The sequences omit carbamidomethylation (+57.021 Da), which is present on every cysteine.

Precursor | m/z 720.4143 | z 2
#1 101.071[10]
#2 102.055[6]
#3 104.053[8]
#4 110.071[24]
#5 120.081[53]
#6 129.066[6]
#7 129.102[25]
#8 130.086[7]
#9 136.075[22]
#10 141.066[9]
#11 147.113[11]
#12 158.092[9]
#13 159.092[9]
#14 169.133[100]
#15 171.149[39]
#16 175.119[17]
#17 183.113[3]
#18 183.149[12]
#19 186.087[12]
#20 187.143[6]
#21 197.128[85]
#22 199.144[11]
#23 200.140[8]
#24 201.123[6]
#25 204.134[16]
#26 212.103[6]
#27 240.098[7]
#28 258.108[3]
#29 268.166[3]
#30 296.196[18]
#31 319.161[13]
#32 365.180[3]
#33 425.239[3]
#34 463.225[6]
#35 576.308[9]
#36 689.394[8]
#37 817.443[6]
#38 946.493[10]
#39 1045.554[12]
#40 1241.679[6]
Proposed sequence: VVPVVEQLINSSR
Confidence in the match: 99%
PTMs: none | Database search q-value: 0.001 | Precursor neutral mass: 1438.814 Da
Marked peaks:
#1 101.071[10] Q immonium
#2 102.055[6] E immonium
#3 104.053[8] ?
#4 110.071[24] ?
#5 120.081[53] ?
#6 129.066[6] ?
#7 129.102[25] ?
#8 130.086[7] ?
#9 136.075[22] ?
#10 141.066[9] ?
#11 147.113[11] ?
#12 158.092[9] y1-17
#13 159.092[9] ?
#14 169.133[100] ?
#15 171.149[39] a2
#16 175.119[17] y1
#17 183.113[3] ?
#18 183.149[12] ?
#19 186.087[12] ?
#20 187.143[6] ?
#21 197.128[85] ?
#22 199.144[11] b2
#23 200.140[8] ?
#24 201.123[6] ?
#25 204.134[16] ?
#26 212.103[6] ?
#27 240.098[7] ?
#28 258.108[3] ?
#29 268.166[3] ?
#30 296.196[18] b3
#31 319.161[13] ?
#32 365.180[3] ?
#33 425.239[3] internal PVVE
#34 463.225[6] y4
#35 576.308[9] y5
#36 689.394[8] y6
#37 817.443[6] y7
#38 946.493[10] y8
#39 1045.554[12] y9
#40 1241.679[6] y11

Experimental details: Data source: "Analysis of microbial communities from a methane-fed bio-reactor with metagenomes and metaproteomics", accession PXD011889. Urea lysis with sonication, reduction/alkylation, two-step trypsin digestion, high-pH reverse-phase fractionation pooled into four fractions; nanoLC (EASY-nLC 1000) C18 gradient, NSI, Q Exactive Plus data-dependent MS/MS (top 20). Recorded for this sample: organism: bioreactor microbial community (Methylocystis, Pseudoxanthomonas, Meiothermus); treatment: methane with selenate as electron acceptor. Digested with trypsin. Setup: Q Exactive Plus, HCD.